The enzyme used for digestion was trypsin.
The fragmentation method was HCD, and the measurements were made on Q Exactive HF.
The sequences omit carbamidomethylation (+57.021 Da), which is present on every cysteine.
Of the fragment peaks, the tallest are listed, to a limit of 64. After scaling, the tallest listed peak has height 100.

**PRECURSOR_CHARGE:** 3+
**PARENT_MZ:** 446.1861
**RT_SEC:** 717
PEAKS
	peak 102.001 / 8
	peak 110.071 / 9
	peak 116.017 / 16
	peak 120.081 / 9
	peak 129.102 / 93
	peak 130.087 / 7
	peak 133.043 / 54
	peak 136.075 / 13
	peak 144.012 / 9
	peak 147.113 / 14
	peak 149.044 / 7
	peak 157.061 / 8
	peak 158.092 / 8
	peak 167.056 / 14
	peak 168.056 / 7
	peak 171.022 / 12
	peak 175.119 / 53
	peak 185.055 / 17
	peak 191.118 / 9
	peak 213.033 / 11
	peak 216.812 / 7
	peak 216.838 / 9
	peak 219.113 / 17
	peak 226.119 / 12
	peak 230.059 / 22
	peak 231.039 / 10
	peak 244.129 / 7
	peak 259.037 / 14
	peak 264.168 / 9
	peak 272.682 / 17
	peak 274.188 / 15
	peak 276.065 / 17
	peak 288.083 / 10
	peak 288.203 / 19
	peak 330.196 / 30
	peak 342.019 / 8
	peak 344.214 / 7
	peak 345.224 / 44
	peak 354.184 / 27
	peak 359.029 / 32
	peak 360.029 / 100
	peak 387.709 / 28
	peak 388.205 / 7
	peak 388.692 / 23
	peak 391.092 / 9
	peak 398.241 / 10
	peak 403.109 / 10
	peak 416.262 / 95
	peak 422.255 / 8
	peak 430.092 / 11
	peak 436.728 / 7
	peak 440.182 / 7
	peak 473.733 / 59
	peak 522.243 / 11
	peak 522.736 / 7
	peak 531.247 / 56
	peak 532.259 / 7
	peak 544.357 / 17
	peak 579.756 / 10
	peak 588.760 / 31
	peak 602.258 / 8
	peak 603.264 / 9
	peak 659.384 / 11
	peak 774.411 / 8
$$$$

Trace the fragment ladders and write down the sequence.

The neutral mass calculated from the precursor m/z 446.1861 and charge 3+ is 1335.536 Da.

Here is the y series, read from the C-terminus and starting from water plus a proton (19.018):
y1 175.119: +156.101 = R
y2 274.188: +99.069 = V
y3 345.224: +71.036 = A
y4 416.262: +71.038 = A
y5 544.357: +128.095 = K
y6 659.384: +115.027 = D
y7 774.411: +115.027 = D
What is left from the last y ion to MH+: 562.13 = an unassigned stretch

b series, reading in from the N-terminus, initial value a proton (1.007):
b2 276.065: +275.058 = a gap, perhaps C(+57.02) + D
b3 391.092: +115.027 = D

Given the precursor mass, the b ion at 391.092 and the y ion at 774.411 break bonds that are 172.05 apart: a gap, perhaps D + G

Result: <275.058>D<172.05>DDKAAVR, incomplete where a mass is shown.

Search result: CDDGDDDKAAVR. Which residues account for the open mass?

275.058 = C[Carbamidomethyl]D (calculated 275.058)
172.05 = GD (calculated 172.048)
Total: 1335.536 Da calculated, 1335.536 Da from the precursor.

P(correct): 0.99
Fragment matches:
175.119,y1
274.188,y2
345.224,y3
416.262,y4
544.357,y5
272.682,y5 2+
659.384,y6
330.196,y6 2+
774.411,y7
387.709,y7 2+
473.733,y9 2+
531.247,y10 2+
588.760,y11 2+
276.065,b2
391.092,b3
158.092,y1-NH3
264.168,y5-NH3 2+
522.243,y10-H2O 2+
522.736,y10-NH3 2+
579.756,y11-H2O 2+
133.043,a1
440.182,precursor-H2O 3+
244.129,int DK
288.083,int DDG
403.109,int DDGD